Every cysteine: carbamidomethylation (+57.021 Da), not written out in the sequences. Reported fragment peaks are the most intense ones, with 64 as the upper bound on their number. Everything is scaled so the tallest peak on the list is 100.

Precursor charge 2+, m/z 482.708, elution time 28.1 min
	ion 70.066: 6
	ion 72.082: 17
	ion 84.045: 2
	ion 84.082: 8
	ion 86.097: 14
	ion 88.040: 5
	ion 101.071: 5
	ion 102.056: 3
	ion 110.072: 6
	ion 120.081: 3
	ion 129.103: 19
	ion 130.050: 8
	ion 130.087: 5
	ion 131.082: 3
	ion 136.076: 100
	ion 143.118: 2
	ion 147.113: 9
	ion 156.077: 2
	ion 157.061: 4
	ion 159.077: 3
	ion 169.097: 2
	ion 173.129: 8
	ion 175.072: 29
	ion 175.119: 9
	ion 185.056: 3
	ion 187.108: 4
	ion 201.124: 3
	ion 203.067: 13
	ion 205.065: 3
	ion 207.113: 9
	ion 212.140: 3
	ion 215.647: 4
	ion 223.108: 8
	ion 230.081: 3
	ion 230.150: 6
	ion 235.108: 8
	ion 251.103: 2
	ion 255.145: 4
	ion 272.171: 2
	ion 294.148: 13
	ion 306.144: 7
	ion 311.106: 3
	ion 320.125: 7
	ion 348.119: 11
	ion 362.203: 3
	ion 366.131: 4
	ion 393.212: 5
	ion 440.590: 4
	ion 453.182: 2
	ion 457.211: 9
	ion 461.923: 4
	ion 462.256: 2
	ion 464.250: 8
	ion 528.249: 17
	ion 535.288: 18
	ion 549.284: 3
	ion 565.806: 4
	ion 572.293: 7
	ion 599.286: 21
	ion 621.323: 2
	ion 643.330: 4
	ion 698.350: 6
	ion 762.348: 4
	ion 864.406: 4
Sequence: DSYAAYM(ox)K
Confidence: 0.99
PTMs: oxidation on M7
Share of listed intensity explained: 68%
Bonds covered: 6 of 7
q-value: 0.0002
From protein: Imm downregulated 23 (Esi_0085_0010, D7G7Q2)
Location: 150-157
Peak annotations: 136.076 is Imm-Y, 175.072 is a(2), 599.286 is y(5), 129.103 is y(1)-H2O, 535.288 is y(5)-CH4SO, 528.249 is y(4), 294.148 is y(2), 203.067 is b(2), 348.119 is b(3)-H2O, 147.113 is y(1), 207.113 is int(YA-CO), 457.211 is y(3), 84.082 is Imm-K-NH3, 235.108 is int(YA), 464.250 is y(4)-CH4SO, 223.108 is int(SY-CO), 306.144 is int(YAA), 698.350 is y(6)-CH4SO, 230.150 is y(2)-CH4SO, 130.087 is y(1)-NH3, 393.212 is y(3)-CH4SO, 88.040 is a(1), 762.348 is y(6), 366.131 is b(3), 311.106 is int(YM(ox)), 185.056 is b(2)-H2O, 453.182 is int(AAYM(ox)), 251.103 is int(SY)

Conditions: Species: Ectocarpus siliculosus. Experimental condition: strain: Ec32; material: histones from isolated nuclei; extract: acid-extracted histones, SDS-PAGE gel band, protease digest. Digested with trypsin. Data were collected with HCD fragmentation on Q Exactive HF-X.